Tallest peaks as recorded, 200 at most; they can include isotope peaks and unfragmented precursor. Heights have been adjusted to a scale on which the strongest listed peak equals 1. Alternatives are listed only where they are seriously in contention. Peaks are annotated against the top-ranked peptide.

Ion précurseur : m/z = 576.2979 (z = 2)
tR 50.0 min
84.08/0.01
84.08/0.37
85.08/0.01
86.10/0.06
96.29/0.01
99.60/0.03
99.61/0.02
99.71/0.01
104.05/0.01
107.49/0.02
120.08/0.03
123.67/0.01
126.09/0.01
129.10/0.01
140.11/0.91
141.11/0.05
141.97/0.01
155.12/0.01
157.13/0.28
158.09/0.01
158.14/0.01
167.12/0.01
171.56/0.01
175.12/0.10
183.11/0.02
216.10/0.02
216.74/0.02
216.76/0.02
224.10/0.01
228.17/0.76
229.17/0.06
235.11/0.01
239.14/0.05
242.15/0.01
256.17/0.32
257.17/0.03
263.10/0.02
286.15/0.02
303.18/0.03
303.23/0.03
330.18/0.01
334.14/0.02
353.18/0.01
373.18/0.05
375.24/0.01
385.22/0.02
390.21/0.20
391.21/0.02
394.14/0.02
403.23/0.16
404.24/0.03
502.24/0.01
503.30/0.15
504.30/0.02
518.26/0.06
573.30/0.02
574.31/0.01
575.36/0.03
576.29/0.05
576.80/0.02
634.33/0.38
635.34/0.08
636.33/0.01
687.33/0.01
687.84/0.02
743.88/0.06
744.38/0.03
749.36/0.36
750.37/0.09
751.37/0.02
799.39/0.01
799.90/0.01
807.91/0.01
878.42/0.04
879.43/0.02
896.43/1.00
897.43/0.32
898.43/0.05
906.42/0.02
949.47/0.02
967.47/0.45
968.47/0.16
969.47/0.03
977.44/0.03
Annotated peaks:
* 175.12 = y1+ +R
* 303.18 = y2+ +Q
* 390.21 = y3+ +S
* 503.30 = y4+ +I
* 634.33 = y5+ +M
* 749.36 = y6+ +D
* 896.43 = y7+ +F
* 967.47 = y8+ +A
* 256.17 = b2+ +K(+56.03)A
* 403.23 = b3+ +F
* 518.26 = b4+ +D
* 158.09 = y1-NH3+
* 286.15 = y2-NH3+
* 373.18 = y3-NH3+
* 878.42 = y7-H2O+
* 239.14 = b2-NH3+
* 385.22 = b3-H2O+
* 157.13 = a1+
* 228.17 = a2+
* 375.24 = a3+
* 216.10 = int. SQ
* 235.11 = int. FD-CO
* 263.10 = int. FD
* 334.14 = int. AFD
* 394.14 = int. FDM
* 86.10 = imm L/I
* 104.05 = imm M
* 120.08 = imm F
* 158.14 = a1+ iso1
* 229.17 = a2+ iso1
* 257.17 = b2+ iso1
* 391.21 = y3+ iso1
* 404.24 = b3+ iso1
* 504.30 = y4+ iso1
* 635.34 = y5+ iso1
* 750.37 = y6+ iso1
* 751.37 = y6+ iso2
* 879.43 = y7-H2O+ iso1
* 897.43 = y7+ iso1
* 898.43 = y7+ iso2
* 968.47 = y8+ iso1
* 969.47 = y8+ iso2
Proposed peptide: K(+56.03)AFDMISQR
Assignment confidence: 85%
Also possible: (+56.03)-KAFDMISQR - 5%
The doubt is over which residue is modified.
PTMs: propionylation on K1 | Theoretical neutral mass: 1150.5805 Da | Mass error: +0.7 ppm | Explained intensity: 73% | Backbone bonds with an ion: 8 of 8 | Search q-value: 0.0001 | Precursor neutral mass: 1150.581 Da

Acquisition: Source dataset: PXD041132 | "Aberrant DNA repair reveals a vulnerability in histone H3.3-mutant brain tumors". The origin of the sample is Homo sapiens. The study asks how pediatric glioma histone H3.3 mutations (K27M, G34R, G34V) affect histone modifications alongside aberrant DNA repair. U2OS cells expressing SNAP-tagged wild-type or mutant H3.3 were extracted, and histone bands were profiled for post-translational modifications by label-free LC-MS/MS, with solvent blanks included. Sample details: strain: U2OS; material: cells (histone gel bands from total extract). Enzyme used for proteolysis: trypsin. Instrument = Q Exactive HF; fragmentation = HCD.